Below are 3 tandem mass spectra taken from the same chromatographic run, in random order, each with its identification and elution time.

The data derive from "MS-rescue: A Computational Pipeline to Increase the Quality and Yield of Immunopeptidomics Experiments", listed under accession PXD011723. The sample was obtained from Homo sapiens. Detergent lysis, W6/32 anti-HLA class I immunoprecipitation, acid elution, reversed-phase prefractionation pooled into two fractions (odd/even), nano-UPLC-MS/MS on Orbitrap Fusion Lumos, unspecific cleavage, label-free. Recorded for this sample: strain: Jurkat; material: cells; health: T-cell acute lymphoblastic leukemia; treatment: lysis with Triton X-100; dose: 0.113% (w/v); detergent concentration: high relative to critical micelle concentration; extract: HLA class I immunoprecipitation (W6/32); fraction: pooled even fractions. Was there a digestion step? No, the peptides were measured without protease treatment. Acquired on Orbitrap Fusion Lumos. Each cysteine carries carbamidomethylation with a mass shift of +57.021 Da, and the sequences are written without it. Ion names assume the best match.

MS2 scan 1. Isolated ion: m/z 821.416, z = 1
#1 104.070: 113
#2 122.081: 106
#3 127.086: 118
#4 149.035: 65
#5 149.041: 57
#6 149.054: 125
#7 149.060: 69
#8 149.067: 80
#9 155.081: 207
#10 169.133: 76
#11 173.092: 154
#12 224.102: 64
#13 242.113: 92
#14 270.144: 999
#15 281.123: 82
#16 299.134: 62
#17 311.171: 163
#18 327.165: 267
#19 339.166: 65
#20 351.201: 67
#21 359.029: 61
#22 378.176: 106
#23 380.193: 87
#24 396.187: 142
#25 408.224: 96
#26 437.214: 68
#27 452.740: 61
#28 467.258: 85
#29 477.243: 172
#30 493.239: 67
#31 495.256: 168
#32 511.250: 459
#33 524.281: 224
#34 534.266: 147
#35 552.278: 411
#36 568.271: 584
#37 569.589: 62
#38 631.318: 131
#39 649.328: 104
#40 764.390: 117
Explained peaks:
- a2, 127.086
- b2, 155.081
- y2, 173.092
- int. GPS-H2O, 224.102
- int. GPS, 242.113
- y3, 270.144
- int. GPSG, 299.134
- b4, 311.171
- y4, 327.165
- int. PSGP, 339.166
- int. PVGP, 351.201
- y5-H2O, 396.187
- b5, 408.224
- a6, 467.258
- b6-H2O, 477.243
- y6-H2O, 493.239
- b6, 495.256
- y6, 511.250
- a7, 524.281
- b7-H2O, 534.266
- b7, 552.278
- y7, 568.271
- b8-H2O, 631.318
- b8, 649.328
- y9, 764.390
Leading candidate: GPVGPSGPPG, very high
Retention time: 40.7 min

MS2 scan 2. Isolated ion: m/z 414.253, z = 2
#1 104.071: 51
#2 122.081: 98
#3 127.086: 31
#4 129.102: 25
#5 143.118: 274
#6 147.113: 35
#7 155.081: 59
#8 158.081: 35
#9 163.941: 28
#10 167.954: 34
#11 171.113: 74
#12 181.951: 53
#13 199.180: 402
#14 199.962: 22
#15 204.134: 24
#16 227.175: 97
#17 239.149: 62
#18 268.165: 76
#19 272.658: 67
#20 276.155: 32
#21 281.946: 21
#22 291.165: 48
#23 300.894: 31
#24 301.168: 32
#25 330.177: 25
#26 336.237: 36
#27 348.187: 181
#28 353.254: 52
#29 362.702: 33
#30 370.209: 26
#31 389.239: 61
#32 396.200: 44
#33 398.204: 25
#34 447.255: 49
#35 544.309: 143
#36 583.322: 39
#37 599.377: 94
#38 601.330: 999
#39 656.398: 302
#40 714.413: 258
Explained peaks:
- int. GP-CO, 127.086
- y1-H2O, 129.102
- int. LG-CO, 143.118
- y1, 147.113
- int. GP, 155.081
- int. LG, 171.113
- a2, 199.180
- y2, 204.134
- b2, 227.175
- int. LGP, 268.165
- y6²⁺, 272.658
- y3, 291.165
- y7²⁺, 301.168
- y4-H2O, 330.177
- y4, 348.187
- int. PVGSG, 398.204
- y5, 447.255
- y6, 544.309
- y7-H2O, 583.322
- y7, 601.330
- y8, 714.413
Leading candidate: LLGPVGSGK, very high
Retention time: 40.4 min

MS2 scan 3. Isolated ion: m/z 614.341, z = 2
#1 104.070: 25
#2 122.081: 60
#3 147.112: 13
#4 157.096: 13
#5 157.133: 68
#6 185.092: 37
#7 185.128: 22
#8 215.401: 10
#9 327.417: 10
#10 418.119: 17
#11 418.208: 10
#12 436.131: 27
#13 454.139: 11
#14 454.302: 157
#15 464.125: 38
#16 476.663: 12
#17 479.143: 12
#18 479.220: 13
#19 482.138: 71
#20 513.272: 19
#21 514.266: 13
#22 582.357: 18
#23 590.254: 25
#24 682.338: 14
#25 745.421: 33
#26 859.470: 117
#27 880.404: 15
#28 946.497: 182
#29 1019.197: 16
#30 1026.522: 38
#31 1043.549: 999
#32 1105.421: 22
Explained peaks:
- y1, 147.112
- int. PS-CO, 157.096
- a2, 157.133
- int. PS, 185.092
- b2, 185.128
- y4, 454.302
- y9-H2O²⁺, 513.272
- y5, 582.357
- int. PSNYQ, 590.254
- y6, 745.421
- y7, 859.470
- y8, 946.497
- y9-NH3, 1026.522
- y9, 1043.549
Leading candidate: ALPSNYQPPLK, very high
Retention time: 52.1 min